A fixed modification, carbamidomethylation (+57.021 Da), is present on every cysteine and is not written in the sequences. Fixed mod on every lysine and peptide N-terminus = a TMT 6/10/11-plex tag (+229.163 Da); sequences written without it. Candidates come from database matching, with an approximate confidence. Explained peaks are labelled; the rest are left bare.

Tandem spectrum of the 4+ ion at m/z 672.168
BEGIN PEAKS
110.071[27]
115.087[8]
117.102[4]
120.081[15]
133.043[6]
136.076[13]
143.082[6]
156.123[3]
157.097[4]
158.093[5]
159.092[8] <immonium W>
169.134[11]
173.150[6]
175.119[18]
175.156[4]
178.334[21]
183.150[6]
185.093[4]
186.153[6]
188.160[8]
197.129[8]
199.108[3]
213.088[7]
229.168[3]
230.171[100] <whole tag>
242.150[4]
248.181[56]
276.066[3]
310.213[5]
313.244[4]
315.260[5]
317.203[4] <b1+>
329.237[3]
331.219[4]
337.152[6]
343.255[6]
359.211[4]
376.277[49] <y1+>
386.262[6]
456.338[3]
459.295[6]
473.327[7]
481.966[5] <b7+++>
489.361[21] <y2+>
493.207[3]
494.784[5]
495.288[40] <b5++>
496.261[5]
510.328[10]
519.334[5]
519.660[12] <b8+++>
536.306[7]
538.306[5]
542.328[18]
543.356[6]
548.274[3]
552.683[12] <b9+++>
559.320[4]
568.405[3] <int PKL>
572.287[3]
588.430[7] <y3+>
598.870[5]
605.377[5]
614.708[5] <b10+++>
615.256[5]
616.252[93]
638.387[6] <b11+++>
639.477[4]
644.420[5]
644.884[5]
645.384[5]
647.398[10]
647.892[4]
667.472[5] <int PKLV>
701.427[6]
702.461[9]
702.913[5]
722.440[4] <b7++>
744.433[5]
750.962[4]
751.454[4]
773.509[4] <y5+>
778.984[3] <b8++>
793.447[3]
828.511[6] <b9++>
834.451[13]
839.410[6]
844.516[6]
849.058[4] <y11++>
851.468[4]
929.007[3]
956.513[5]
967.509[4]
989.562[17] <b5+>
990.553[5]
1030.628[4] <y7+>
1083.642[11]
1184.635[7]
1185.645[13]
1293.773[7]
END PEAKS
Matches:
1) SAKEDPKLVWAANVLK | 0.99
Monoisotopic mass: 2684.6400 Da; Share of listed intensity explained: 33%; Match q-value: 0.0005; From protein: Nebulin (NEB, P20929); Protein's organism: Homo sapiens

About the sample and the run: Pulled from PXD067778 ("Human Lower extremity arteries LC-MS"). Species: Homo sapiens. The study screens proteins in lower extremity arteries from patients with type 2 diabetes and from non-diabetic controls to find therapeutic targets for diabetic vascular complications. Three diabetic and three control artery samples, obtained at amputation, were labelled with a 6-plex TMT and measured together in repeated injections. Experimental condition: material: lower extremity artery. Protease used: trypsin. Instrument and fragmentation method: TripleTOF 5600, HCD.